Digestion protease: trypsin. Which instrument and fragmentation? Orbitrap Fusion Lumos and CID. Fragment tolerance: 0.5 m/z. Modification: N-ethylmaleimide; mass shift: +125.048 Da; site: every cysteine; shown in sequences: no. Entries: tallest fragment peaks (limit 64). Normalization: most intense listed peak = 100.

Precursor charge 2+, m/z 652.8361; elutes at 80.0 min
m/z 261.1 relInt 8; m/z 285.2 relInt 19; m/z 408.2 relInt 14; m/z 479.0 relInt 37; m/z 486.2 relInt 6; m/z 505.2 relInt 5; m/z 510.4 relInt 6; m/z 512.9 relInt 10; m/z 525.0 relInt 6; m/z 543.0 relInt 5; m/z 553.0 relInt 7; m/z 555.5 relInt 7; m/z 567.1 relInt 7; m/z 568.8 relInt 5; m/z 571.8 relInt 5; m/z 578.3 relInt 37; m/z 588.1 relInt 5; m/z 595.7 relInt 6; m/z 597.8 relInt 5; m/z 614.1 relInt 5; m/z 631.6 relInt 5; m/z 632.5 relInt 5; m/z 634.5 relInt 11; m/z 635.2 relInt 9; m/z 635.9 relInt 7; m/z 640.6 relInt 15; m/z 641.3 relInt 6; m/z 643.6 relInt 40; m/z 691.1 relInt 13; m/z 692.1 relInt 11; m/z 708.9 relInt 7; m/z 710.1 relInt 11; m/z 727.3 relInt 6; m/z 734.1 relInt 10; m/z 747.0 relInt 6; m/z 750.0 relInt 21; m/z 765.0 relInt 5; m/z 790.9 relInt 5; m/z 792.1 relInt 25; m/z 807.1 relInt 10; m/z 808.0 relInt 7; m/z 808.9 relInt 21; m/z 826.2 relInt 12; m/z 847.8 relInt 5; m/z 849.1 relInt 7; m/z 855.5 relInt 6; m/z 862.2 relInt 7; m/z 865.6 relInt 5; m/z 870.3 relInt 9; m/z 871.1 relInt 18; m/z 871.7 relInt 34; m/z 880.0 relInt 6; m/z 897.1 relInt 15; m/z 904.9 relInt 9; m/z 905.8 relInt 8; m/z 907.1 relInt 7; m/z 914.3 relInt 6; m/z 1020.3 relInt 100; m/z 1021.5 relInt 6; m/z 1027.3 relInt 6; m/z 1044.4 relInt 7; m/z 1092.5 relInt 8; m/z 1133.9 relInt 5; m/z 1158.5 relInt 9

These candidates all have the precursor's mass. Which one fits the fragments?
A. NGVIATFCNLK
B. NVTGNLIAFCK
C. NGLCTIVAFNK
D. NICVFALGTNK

NGLCTIVAFNK, listed as C.

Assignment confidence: near certain, 99%
Identified fragments:
  261.1 y2 +NK
  408.2 y3 +F
  479.0 y4 +A
  578.3 y5 +V
  691.1 y6 +I
  792.1 y7 +T
  1020.3 y8 +C
  567.1 y9++ +L
  595.7 y10++ +G
  285.2 b3 +NGL
  512.9 b4 +C
  614.1 b5 +T
  727.3 b6 +I
  826.2 b7 +V
  897.1 b8 +A
  1044.4 b9 +F
  1158.5 b10 +N
  710.1 b6-NH3
  1027.3 b9-NH3
  643.6 p-H2O++
  1021.5 y8 M+1